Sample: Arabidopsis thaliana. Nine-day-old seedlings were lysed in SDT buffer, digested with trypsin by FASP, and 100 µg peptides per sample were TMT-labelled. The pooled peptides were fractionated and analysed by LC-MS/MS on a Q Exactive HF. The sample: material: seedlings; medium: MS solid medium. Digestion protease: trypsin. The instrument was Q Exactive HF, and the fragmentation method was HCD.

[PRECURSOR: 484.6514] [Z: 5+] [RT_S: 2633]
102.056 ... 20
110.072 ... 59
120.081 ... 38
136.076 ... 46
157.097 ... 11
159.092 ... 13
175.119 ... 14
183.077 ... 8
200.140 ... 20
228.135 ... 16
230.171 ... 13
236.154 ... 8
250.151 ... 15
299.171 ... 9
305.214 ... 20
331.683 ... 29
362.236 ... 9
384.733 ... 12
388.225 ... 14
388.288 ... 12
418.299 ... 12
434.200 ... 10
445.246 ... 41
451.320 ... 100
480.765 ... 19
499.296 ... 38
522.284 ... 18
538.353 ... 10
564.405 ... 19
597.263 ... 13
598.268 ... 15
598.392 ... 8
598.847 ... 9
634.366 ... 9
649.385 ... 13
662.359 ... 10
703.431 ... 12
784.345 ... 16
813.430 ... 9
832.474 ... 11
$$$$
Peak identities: 102.056 (E immonium); 110.072 (H immonium); 136.076 (Y immonium); 200.140 (internal-LN-CO); 228.135 (internal-LN); 250.151 (b2²⁺); 299.171 (internal-LNA); 305.214 (intact tag); 331.683 (b3²⁺); 362.236 (b1); 388.225 (b4²⁺); 445.246 (b5²⁺); 451.320 (y1); 480.765 (b6²⁺); 499.296 (b2); 522.284 (b7-H2O²⁺); 564.405 (y2); 634.366 (a3); 662.359 (b3)
Ranking:
1. [TMTpro]-GHYLNATAGTC[Carbamidomethyl]EEM[Oxidation]IK[TMTpro]	50%
2. [TMTpro]-GHYLNATAGTC[Carbamidomethyl]EEM[Oxidation]LK[TMTpro]	50%